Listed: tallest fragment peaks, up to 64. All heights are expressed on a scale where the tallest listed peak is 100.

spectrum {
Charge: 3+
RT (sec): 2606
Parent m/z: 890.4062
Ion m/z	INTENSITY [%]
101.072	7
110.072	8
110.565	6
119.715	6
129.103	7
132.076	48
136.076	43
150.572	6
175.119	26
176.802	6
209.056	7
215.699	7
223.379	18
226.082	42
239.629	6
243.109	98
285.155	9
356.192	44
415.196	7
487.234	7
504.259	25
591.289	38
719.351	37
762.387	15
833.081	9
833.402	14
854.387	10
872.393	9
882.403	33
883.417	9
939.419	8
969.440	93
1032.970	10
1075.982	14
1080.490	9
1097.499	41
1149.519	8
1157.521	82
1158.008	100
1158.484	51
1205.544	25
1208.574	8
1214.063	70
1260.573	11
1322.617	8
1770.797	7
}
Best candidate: NQLYSRPGYENSYQSYQSPTMR
Assignment confidence: 99%
Modified residues: none
Calculated monoisotopic mass: 2668.1976 Da
Share of listed intensity explained: 68%
Bond coverage: 14 of 21
Protein: Protein transport protein Sec16B (SEC16B, Q96JE7)
Location: 95-116
Measured neutral mass: 2668.197 Da
Interpreted peaks:
101.072 imm Q
136.076 imm Y
175.119 y1
226.082 b2-NH3
243.109 b2
356.192 b3
487.234 y4-NH3
504.259 y4
591.289 y5
719.351 y6
762.387 b6
882.403 y7
969.440 y8
1075.982 y18²⁺
1080.490 y9-NH3
1097.499 y9
1157.521 y19²⁺
1205.544 y20-NH3²⁺
1208.574 b10
1214.063 y20²⁺
1260.573 y10
1322.617 b11
1770.797 b15-NH3

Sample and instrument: Source species: Homo sapiens. Experimental condition: material: liver tissue; method: LC-MS/MS, Q Exactive HF. Digestion protease: trypsin. Peptide fragmentation: HCD.